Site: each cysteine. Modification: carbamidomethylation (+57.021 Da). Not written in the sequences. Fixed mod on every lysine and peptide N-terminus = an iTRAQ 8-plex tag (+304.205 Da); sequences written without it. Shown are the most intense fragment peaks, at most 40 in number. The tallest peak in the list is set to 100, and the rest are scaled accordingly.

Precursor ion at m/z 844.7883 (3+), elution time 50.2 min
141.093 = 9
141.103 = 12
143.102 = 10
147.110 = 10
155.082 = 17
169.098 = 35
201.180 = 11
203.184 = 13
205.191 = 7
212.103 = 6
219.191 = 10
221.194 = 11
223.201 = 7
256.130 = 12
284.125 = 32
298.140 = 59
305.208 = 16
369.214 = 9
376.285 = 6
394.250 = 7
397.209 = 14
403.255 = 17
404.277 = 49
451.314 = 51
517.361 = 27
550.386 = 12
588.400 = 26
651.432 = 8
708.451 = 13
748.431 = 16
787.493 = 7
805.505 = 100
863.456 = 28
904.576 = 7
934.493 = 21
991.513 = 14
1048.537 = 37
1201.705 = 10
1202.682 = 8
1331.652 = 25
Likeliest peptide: VLACN(+0.98)AGGPGEPAEVPGTVK
Confidence in the match: 99%
Calculated monoisotopic mass: 2531.3515 Da
Precursor mass error: -3.3 ppm
Intensity explained: 85%
Backbone bonds with an ion: 15 of 19
Assigned peaks: int PA-CO 141.103, int GP 155.082, int PA 169.098, int GGP 212.103, int PGT 256.130, int PGE 284.125, int EPA 298.140, a1 376.285, y5-H2O++ 394.250, int PAEV 397.209, y5++ 403.255, b1 404.277, y1 451.314, b2 517.361, y2 550.386, b3 588.400, y3 651.432, y4 708.451, b4 748.431, y5-H2O 787.493, y5 805.505, b5 863.456, y6 904.576, b6 934.493, b7 991.513, b8 1048.537, y9 1201.705, b11 1331.652

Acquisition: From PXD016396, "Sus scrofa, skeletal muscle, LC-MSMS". Biological source: Sus scrofa domesticus. Muscle lysed in SDS/urea buffer with PMSF, reduced with TCEP, alkylated with iodoacetamide, trypsin digested, iTRAQ 8-plex labelled, pooled and fractionated; nano-LC-MS/MS on an Orbitrap instrument. Experimental condition: run type: fraction series; strain: Duroc x Landrace x Large White crossbred; material: longissimus dorsi skeletal muscle; multiplexed diets: control (1.31% lysine), lysine deficiency (0.83% lysine), lysine rescue, pooled reference; fraction: 10. The sample was digested using trypsin. Measured on Orbitrap Fusion (HCD).